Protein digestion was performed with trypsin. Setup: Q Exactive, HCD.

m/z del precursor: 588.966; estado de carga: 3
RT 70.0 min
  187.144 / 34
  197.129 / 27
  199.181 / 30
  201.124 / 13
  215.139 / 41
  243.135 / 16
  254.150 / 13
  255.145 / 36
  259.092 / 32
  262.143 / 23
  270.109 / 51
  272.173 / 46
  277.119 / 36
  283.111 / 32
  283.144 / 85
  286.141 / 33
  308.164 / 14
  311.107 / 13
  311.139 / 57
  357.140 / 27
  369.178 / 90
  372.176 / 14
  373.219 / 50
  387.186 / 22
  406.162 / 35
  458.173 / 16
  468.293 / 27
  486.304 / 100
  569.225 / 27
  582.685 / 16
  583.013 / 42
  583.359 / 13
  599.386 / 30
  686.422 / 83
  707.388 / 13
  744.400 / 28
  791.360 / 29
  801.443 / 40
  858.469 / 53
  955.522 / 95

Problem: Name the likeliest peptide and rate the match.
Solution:
1. YFEELQPGDSLLTPR | 0.99

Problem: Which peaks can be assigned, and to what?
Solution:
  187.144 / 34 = internal LT-CO
  197.129 / 27 = internal LT-H2O
  199.181 / 30 = n/a
  201.124 / 13 = internal SL
  215.139 / 41 = internal LT
  243.135 / 16 = internal EL
  254.150 / 13 = n/a
  255.145 / 36 = y2-NH3
  259.092 / 32 = internal EE
  262.143 / 23 = n/a
  270.109 / 51 = internal PGD
  272.173 / 46 = y2
  277.119 / 36 = internal FE
  283.111 / 32 = n/a
  283.144 / 85 = a2
  286.141 / 33 = n/a
  308.164 / 14 = n/a
  311.107 / 13 = n/a
  311.139 / 57 = b2
  357.140 / 27 = internal PGDS
  369.178 / 90 = n/a
  372.176 / 14 = internal EEL
  373.219 / 50 = y3
  387.186 / 22 = n/a
  406.162 / 35 = internal FEE
  458.173 / 16 = n/a
  468.293 / 27 = y4-H2O
  486.304 / 100 = y4
  569.225 / 27 = b4
  582.685 / 16 = n/a
  583.013 / 42 = n/a
  583.359 / 13 = n/a
  599.386 / 30 = y5
  686.422 / 83 = y6
  707.388 / 13 = n/a
  744.400 / 28 = n/a
  791.360 / 29 = n/a
  801.443 / 40 = y7
  858.469 / 53 = y8
  955.522 / 95 = y9

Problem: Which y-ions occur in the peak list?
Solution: y2, y3, y4, y5, y6, y7, y8 and y9.

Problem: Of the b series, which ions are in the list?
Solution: b2 and b4.

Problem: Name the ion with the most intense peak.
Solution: m/z 486.304: y4, the last 4 residues (LTPR), charge 1+.

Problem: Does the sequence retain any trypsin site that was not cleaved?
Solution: Zero.